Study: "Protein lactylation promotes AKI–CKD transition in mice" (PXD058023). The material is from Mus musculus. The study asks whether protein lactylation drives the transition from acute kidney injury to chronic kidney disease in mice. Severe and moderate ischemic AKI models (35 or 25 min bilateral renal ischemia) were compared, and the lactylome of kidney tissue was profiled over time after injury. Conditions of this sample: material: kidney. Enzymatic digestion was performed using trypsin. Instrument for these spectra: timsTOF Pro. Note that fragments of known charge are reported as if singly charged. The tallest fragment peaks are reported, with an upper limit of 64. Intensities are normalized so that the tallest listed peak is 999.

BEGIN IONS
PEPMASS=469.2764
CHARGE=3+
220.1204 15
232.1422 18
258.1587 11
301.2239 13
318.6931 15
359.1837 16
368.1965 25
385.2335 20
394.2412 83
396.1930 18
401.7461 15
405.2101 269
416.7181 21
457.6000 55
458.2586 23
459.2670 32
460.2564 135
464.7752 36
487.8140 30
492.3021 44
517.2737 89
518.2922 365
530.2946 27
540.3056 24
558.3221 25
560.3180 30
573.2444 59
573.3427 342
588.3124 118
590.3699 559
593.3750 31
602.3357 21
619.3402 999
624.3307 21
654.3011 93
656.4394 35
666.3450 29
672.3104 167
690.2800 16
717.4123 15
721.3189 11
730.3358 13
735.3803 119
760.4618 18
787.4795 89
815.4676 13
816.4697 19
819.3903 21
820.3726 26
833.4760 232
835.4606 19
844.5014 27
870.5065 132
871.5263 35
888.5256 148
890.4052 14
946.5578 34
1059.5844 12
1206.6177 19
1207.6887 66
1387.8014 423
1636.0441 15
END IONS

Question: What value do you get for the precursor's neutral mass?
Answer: First m/z − 1.00728, then × 3: 1404.807 Da.

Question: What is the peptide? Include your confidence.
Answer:
* KTVMIK(hib)TIETR: 90%

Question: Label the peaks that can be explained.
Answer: y5 = 619.3402; y4 = 518.2922; b5 = 573.3427; y3 = 405.2101; y6 = 833.4760; b7 = 888.5256; b4 = 460.2564; b7-H2O = 870.5065; b6 = 787.4795; b6 2+ = 394.2412; b8-H2O 2+ = 492.3021; y7-H2O 2+ = 464.7752; y7 = 946.5578; int MIK(hib) = 459.2670; y8-H2O 2+ = 530.2946; b6-H2O 2+ = 385.2335; a3 = 301.2239; y6-H2O = 815.4676; y8-H2O = 1059.5844; y2-H2O = 258.1587